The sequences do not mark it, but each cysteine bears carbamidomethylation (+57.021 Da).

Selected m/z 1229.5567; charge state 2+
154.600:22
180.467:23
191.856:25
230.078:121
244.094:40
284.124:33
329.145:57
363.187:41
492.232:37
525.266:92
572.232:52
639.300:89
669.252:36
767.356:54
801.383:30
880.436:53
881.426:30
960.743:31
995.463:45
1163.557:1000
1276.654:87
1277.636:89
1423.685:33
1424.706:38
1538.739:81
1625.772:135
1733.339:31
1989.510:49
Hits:
#1 NDVNENFSDFLPADLQFESEK: 0.99
Share of listed intensity explained: 84%; Order not fixed by the main ion series: N1-D2, N4-E5, N6-F7, D9-F10, P12-A13, S19-K21
Fragment matches:
- 363.187: y3+
- 492.232: y4+
- 639.300: y5+
- 767.356: y6+
- 880.436: y7+
- 995.463: y8+
- 1163.557: y10+
- 1276.654: y11+
- 1538.739: y13+
- 1625.772: y14+
- 230.078: b2+
- 329.145: b3+
- 572.232: b5+
- 669.252: b6-NH3+
- 244.094: int NE
- 284.124: int PAD
- 525.266: int PADLQ

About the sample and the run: The study's record names Spodoptera frugiperda and Trichoplusia ni. Experimental condition: strain: High Five; material: cells; extract: tryptic peptides, high pH reversed-phase prefractionated; method: MaxQuant Andromeda peak list, HCD FTMS. The peptides result from digestion with trypsin. Fragment m/z values are singly charged equivalents where a charge could be assigned, and as recorded otherwise.